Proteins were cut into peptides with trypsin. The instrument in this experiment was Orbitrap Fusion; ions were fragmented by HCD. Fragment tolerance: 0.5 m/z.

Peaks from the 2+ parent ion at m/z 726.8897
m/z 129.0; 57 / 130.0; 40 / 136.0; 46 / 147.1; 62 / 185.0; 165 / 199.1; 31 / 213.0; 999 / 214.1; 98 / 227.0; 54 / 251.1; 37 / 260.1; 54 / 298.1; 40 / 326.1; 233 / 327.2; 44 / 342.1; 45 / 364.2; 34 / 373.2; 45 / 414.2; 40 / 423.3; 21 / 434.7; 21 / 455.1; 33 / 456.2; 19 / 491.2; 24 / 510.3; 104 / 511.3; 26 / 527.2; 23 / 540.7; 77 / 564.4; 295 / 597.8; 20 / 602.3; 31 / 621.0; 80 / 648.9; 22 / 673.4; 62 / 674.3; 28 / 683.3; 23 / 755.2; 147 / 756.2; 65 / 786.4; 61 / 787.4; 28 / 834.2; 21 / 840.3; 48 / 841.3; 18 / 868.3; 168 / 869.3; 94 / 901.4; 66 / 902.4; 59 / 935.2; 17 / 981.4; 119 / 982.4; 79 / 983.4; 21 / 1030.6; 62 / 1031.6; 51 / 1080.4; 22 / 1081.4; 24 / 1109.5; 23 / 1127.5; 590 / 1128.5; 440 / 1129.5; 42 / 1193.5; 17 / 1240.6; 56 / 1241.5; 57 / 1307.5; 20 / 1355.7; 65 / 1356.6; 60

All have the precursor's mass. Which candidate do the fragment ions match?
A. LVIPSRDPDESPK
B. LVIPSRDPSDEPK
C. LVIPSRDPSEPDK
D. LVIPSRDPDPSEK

B, i.e. LVIPSRDPSDEPK. In terms of matched b and y ions, the counts are 11 for A, 14 for B, 11 for C and 11 for D.

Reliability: very strong
Interpreted peaks:
147.1	y1
373.2	y3
1030.6	y9
1127.5	y10
564.4	y10++
1240.6	y11
213.0	b2
326.1	b3
423.3	b4
510.3	b5
129.0	y1-H2O
227.0	y2-NH3
1109.5	y10-H2O
185.0	a2
511.3	b5 M+1
1031.6	y9 M+1
1128.5	y10 M+1